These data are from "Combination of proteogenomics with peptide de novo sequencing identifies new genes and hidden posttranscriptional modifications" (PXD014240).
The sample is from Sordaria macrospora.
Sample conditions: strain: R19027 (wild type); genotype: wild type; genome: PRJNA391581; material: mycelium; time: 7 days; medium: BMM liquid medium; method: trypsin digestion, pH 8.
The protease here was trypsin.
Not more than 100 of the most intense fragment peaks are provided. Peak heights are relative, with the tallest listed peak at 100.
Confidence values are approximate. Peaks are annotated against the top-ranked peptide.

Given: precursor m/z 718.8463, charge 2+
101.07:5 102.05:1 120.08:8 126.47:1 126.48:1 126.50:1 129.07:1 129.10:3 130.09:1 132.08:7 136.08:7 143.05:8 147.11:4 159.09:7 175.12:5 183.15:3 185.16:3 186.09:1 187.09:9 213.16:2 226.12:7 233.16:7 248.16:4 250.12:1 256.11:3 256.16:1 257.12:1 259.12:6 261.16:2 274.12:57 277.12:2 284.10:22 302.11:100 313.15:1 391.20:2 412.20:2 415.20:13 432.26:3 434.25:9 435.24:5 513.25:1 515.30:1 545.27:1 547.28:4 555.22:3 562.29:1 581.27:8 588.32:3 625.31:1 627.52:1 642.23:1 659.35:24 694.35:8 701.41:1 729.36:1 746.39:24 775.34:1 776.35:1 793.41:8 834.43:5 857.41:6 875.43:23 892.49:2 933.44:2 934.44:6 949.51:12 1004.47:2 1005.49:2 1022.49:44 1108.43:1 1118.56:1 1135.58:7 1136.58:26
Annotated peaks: 147.11 y1 +K | 248.16 y2 +T | 659.35 y5 +PQW | 746.39 y6 +S | 875.43 y7 +E | 1022.49 y8 +F | 1135.58 y9 +I | 302.11 b2 +DW | 415.20 b3 +I | 129.10 y1-H2O | 130.09 y1-NH3 | 545.27 y4-NH3 | 729.36 y6-NH3 | 857.41 y7-H2O | 1118.56 y9-NH3 | 284.10 b2-H2O | 274.12 a2 | 226.12 int PQ | 233.16 int IF-CO | 261.16 int IF | 277.12 int FE | 313.15 int SPQ | 412.20 int PQW | 513.25 int PQWT | 101.07 immonium Q | 102.05 immonium E | 120.08 immonium F | 159.09 immonium W
Putative peptide: DWIFESPQWTK, secure
Molecular formula: C69H93N15O19 | Monoisotopic mass: 1435.6772 Da | Precursor error: +0.6 ppm | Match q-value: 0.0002 | Source protein: Calpain catalytic domain-containing protein (SMACR_04079, A0A8S8ZMG9) | Position in protein: 189-199 | Protein's organism: Sordaria macrospora | Neutral mass: 1435.678 Da | Order not shown by the fragments: D1-W2, P7-W9